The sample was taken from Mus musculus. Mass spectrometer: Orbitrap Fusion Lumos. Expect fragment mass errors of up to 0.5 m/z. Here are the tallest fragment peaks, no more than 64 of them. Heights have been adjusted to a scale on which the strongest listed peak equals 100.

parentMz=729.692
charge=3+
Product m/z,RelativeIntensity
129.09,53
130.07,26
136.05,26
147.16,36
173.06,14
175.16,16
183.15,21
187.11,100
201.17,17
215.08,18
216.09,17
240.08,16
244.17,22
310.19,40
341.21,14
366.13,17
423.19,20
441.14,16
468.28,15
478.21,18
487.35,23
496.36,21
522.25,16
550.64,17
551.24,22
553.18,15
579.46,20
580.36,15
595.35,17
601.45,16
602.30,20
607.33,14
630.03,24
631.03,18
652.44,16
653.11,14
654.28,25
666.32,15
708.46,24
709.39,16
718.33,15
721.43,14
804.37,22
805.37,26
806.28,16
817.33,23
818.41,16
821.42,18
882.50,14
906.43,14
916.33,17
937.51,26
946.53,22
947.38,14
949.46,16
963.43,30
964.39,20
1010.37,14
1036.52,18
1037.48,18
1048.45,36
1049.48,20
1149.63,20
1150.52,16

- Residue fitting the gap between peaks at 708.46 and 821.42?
  The distance between the peaks is 112.96, which fits the residue mass of leucine or isoleucine (L/I), 113.08.

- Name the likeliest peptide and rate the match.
    TIQDHLLQVEESKDQM[Oxidation]EK (secure, 99%)

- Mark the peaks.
  129.09 y1-H2O, 147.16 y1, 187.11 a2, 215.08 b2, 423.19 y3, 441.14 b4-NH3 or y7++, 551.24 y4, 595.35 b5, 666.32 y5, 708.46 b6, 804.37 b7-NH3, 821.42 b7, 949.46 b8, 1010.37 y8, 1048.45 b9, 1049.48 b9 isotope

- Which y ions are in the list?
  y1, y3, y4, y5 and y8.

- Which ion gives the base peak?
  The ion observed at m/z 187.11 is a2. It represents the first 2 residues (TI), charge 1+, minus CO.